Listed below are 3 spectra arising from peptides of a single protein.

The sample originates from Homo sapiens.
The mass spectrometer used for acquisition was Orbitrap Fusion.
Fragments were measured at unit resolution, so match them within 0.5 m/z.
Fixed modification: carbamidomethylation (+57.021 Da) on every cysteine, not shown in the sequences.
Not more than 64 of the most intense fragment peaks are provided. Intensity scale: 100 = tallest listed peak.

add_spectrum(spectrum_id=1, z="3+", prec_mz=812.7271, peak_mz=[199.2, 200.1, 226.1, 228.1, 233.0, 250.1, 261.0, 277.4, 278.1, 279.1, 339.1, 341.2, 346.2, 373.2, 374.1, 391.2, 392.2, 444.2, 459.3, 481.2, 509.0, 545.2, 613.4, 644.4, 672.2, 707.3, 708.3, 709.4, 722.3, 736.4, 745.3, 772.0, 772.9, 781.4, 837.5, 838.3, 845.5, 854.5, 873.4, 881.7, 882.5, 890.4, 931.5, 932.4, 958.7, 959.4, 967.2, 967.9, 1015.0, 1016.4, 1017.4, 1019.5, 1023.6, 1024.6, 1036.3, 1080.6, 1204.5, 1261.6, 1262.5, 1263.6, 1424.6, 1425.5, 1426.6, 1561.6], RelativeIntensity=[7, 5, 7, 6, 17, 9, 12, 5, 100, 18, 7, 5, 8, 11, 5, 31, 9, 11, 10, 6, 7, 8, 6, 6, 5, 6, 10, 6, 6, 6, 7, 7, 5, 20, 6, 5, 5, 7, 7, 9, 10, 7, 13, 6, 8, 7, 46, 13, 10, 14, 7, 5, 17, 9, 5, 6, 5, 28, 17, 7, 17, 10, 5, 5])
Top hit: YNLIAVSNHYGGMGGGHYTAFAK[Label:13C(6)15N(2)] (prob. 0.99)
Explained peaks: {"b(2)": 278.1, "y(19)^2": 967.2, "b(3)": 391.2, "y(13)": 1261.6, "y(15)^2": 781.4, "y(14)": 1424.6, "y(20)^2 or b(20)-H2O^2": 1023.6, "y(13) 13C": 1262.5, "y(10)": 1016.4, "y(18)^2": 931.5, "b(2)-NH3": 261.0, "y(3)": 373.2, "y(4)": 444.2, "y(14) 13C": 1425.5, "y(6)": 708.3, "y(17)^2": 881.7, "a(2)": 250.1, "b(3) 13C": 392.2, "y(5)": 545.2, "y(10) 13C": 1017.4, "y(2)": 226.1, "y(12)": 1204.5, "y(7)": 845.5, "y(15)": 1561.6}

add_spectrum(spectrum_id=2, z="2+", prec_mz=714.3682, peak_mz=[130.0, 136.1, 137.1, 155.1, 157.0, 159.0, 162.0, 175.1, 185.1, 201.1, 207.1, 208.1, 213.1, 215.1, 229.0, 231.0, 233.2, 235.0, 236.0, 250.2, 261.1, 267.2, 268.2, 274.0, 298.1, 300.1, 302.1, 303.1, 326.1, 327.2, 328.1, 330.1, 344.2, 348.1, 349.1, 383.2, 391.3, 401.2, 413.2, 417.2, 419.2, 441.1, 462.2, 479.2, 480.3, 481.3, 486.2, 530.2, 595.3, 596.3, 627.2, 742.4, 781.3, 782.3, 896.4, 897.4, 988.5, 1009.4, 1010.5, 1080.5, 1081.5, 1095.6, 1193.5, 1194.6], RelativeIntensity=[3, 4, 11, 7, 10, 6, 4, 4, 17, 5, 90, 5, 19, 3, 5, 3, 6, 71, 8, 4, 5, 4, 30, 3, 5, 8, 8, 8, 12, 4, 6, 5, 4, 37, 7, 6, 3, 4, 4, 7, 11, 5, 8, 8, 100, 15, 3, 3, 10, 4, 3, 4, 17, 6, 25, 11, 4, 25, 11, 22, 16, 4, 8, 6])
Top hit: SFLALDWDPDLK[Label:13C(6)15N(2)] (prob. 0.99)
Explained peaks: {"y(4)": 480.3, "a(2)": 207.1, "b(2)": 235.0, "b(3)": 348.1, "y(2)": 268.2, "y(7)": 896.4, "y(8)": 1009.4, "y(9)": 1080.5, "y(6)": 781.3, "y(9) 13C": 1081.5, "y(4) 13C": 481.3, "b(4)": 419.2, "y(1)-H2O": 137.1, "y(8) 13C": 1010.5, "y(7) 13C": 897.4, "y(5)": 595.3, "y(10)": 1193.5, "y(4)-H2O": 462.2, "y(1)": 155.1, "y(6) 13C": 782.3, "y(10) 13C": 1194.6, "imm(W)": 159.0, "y(3)": 383.2, "b(3)-H2O": 330.1, "y(5) 13C": 596.3, "y(2)-H2O": 250.2, "b(4)-H2O": 401.2}

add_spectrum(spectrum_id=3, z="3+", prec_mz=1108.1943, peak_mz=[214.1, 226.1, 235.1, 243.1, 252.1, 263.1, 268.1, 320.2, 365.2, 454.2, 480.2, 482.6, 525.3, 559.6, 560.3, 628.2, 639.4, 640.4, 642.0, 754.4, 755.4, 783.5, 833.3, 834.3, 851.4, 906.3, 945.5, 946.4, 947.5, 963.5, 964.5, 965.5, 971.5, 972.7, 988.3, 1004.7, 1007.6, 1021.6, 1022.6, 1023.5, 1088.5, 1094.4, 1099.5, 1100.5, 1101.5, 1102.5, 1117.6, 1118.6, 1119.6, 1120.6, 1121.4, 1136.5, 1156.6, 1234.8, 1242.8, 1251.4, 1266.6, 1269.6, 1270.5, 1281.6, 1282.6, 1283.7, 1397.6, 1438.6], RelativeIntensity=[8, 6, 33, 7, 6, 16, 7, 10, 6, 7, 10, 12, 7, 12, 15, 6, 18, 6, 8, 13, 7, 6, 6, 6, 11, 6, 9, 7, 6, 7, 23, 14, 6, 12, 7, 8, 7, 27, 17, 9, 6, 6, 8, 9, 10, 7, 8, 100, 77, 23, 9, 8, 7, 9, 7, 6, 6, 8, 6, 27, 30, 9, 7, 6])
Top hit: YVGFDSWDK[Label:13C(6)15N(2)]YQMGDQNVYPGPIDNSGLLK[Label:13C(6)15N(2)] (prob. 0.99)
Explained peaks: {"y(11)": 1118.6, "y(11) 13C": 1119.6, "a(2)": 235.1, "y(12)": 1281.6, "y(10) or b(17)^2": 1021.6, "y(9)": 964.5, "y(6)": 639.4, "b(2)": 263.1, "y(9) 13C": 965.5, "y(7)": 754.4, "b(3)": 320.2, "y(11)-NH3": 1101.5, "y(22)^2": 1234.8, "b(10)": 1269.6, "y(5)": 525.3, "y(2)": 268.1, "b(11)": 1397.6, "y(7) 13C": 755.4, "y(11)-NH3 13C": 1102.5, "y(6) 13C": 640.4, "b(9)-H2O": 1088.5, "b(10) 13C": 1270.5}

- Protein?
  Ubiquitin carboxyl-terminal hydrolase 15 (USP15, Q9Y4E8).

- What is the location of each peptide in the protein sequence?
  YVGFDSWDKYQMGDQNVYPGPIDNSGLLK (44-72), SFLALDWDPDLK (747-758), YNLIAVSNHYGGMGGGHYTAFAK (875-897).

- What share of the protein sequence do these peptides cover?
  Of 981 residues, they cover 64 (7%).